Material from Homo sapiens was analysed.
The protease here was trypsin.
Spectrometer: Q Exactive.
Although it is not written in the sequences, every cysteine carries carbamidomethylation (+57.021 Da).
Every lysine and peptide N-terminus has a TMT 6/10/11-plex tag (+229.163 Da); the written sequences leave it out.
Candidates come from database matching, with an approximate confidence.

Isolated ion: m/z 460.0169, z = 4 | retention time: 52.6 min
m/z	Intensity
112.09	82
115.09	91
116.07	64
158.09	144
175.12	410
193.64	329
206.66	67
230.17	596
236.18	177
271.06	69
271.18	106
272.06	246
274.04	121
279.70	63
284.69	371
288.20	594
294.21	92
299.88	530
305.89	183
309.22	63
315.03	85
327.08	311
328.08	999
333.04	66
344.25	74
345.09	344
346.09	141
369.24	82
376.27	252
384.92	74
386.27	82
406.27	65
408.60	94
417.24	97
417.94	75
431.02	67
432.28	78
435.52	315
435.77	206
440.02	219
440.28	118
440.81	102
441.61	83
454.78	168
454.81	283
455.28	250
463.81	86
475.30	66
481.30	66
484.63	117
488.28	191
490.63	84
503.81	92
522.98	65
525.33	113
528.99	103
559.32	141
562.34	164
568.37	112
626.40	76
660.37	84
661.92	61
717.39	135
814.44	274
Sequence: RLS[Phospho]KPGTAAELR
How sure: 0.99
Modified residues: phosphorylation on S3
Molecular formula: C71[13C]8H140N21[15N]2O24P
Calculated mass: 1836.0388 Da
Matched intensity: 39%
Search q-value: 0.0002
Species: Homo sapiens
Peaks accounted for:
ion	m/z
immonium R-NH3	112.09
y1-NH3	158.09
y1	175.12
b1++	193.64
tag ion	230.17
y2-NH3	271.18
b3-H3PO4++	284.69
y2	288.20
b1	386.27
y3	417.24
prec-H3PO4++++	435.52
prec-H3PO4++++ iso1	435.77
y4	488.28
y5	559.32
b3-H3PO4	568.37
b8-H3PO4++	626.40
y6	660.37
b9-H3PO4++	661.92
y7	717.39
y8	814.44